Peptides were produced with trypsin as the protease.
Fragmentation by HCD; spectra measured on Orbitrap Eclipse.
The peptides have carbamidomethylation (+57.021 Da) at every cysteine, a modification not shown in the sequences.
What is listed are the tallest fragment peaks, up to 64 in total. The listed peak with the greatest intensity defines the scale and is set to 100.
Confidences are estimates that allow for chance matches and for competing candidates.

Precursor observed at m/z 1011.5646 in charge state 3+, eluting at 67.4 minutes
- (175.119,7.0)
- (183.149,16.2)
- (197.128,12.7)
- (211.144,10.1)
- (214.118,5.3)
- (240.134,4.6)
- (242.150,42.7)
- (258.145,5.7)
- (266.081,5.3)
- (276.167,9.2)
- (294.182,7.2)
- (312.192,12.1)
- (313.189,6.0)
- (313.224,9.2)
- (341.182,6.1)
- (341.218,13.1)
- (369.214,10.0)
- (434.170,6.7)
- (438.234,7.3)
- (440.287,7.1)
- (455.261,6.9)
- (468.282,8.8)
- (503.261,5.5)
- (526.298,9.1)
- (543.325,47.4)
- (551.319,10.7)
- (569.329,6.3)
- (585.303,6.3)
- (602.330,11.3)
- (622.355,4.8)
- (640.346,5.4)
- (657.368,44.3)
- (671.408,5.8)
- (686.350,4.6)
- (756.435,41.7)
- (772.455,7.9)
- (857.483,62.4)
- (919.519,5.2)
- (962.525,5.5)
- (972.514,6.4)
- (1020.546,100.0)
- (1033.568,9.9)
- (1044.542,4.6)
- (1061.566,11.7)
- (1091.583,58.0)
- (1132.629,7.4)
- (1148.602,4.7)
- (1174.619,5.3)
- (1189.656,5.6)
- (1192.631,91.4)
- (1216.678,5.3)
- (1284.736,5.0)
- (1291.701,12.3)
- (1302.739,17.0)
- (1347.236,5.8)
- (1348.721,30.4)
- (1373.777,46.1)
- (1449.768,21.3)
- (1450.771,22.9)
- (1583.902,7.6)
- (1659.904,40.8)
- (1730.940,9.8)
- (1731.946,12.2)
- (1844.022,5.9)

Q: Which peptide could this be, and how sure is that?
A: AAVVNFTSSLAKLAPITGVTAYTVNPGITR
Assignment confidence: 0.99

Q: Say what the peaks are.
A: 175.119 (y1 +R) | 276.167 (y2 +T) | 543.325 (y5 +PGI) | 657.368 (y6 +N) | 756.435 (y7 +V) | 857.483 (y8 +T) | 1020.546 (y9 +Y) | 1091.583 (y10 +A) | 1192.631 (y11 +T) | 1291.701 (y12 +V) | 1348.721 (y13 +G) | 1449.768 (y14 +T) | 1659.904 (y16 +PI) | 1730.940 (y17 +A) | 1844.022 (y18 +L) | 242.150 (b3 +AAV) | 341.218 (b4 +V) | 455.261 (b5 +N) | 602.330 (b6 +F) | 1061.566 (b11) | 1189.656 (b12 +K) | 1302.739 (b13 +L) | 1373.777 (b14 +A) | 1583.902 (b16 +PI) | 526.298 (y5-NH3) | 640.346 (y6-NH3) | 1174.619 (y11-H2O) | 438.234 (b5-NH3) | 585.303 (b6-NH3) | 686.350 (b7-NH3) | 972.514 (b10-H2O) | 1044.542 (b11-NH3) | 1284.736 (b13-H2O) | 313.224 (a4) | 1033.568 (a11) | 183.149 (int PI-CO) | 211.144 (int PI) | 214.118 (int VN) | 240.134 (int TGV-H2O) | 258.145 (int TGV) | 294.182 (int PIT-H2O) | 312.192 (int PIT) | 313.189 (int VVN) | 369.214 (int PITG) | 468.282 (int PITGV) | 569.329 (int PITGVT) | 1450.771 (y14 13C) | 1731.946 (y17 13C)

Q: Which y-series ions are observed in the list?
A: y1, y2, y5, y6, y7, y8, y9, y10, y11, y12, y13, y14, y16, y17 and y18.

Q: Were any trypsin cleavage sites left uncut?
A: Uncut after K12; total 1.